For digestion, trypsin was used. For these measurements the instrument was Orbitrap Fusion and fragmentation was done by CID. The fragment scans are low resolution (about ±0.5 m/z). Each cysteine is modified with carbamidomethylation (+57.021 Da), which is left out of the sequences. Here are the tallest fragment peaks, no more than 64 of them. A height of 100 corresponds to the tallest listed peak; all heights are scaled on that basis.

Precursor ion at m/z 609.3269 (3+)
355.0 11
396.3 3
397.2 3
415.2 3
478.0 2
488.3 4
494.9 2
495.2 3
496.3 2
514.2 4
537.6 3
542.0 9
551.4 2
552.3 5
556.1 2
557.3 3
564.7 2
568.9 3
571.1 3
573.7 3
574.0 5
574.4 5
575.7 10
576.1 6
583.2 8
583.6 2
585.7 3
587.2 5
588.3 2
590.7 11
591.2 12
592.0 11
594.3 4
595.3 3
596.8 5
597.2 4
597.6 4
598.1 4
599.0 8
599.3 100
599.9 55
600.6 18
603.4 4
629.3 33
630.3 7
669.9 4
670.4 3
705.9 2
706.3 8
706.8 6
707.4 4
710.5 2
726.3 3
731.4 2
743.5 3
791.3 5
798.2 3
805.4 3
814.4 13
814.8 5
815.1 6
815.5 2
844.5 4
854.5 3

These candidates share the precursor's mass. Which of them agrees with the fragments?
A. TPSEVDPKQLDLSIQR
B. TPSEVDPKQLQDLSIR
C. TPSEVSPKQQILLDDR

Answer: B (TPSEVDPKQLQDLSIR). Matched b and y ions by option: 11 for A, 13 for B and 8 for C.

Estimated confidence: 0.99
Fragment assignments: 599.3 [y10^2], 629.3 [b6], 814.4 [y14^2], 590.7 [y10-H2O^2 or y10-NH3^2], 575.7 [y15^3], 542.0 [y9-H2O^2], 630.3 [b6 13C], 844.5 [y7], 514.2 [b5], 488.3 [y4], 854.5 [b8], 415.2 [b4], 731.4 [y6]